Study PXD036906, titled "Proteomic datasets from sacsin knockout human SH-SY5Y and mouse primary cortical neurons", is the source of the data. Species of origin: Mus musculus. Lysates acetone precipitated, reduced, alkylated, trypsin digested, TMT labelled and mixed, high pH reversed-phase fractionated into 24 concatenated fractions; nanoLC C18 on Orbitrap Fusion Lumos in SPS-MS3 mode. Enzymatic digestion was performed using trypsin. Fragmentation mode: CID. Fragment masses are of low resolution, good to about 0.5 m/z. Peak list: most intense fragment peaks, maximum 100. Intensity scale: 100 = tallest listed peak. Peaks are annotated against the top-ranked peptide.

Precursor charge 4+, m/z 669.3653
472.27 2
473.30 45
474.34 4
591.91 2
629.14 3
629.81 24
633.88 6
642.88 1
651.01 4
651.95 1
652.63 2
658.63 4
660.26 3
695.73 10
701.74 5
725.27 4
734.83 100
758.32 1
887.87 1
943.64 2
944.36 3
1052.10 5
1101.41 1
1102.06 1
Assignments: 734.83 (y16 3+), 473.30 (y2 or b3), 1052.10 (b16 2+), 944.36 (b14 2+)
First choice: [TMT6plex]-EGGGAVEEEAK[TMT6plex]EEISEVPK[TMT6plex] (prob. 90%)
Modified residues: a TMT 6/10/11-plex tag on the N-terminus, a TMT 6/10/11-plex tag on K11 and a TMT 6/10/11-plex tag on K19
Chemical formula: C107[13C]12H195N24[15N]3O41
Mass error: +0.1 ppm
Intensity explained: 65%
Backbone bonds with an ion: 3 of 18
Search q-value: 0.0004
Taxon: Mus musculus
Residues the ladder does not order: E1-G3, G4-I14, S15-E16, V17-K19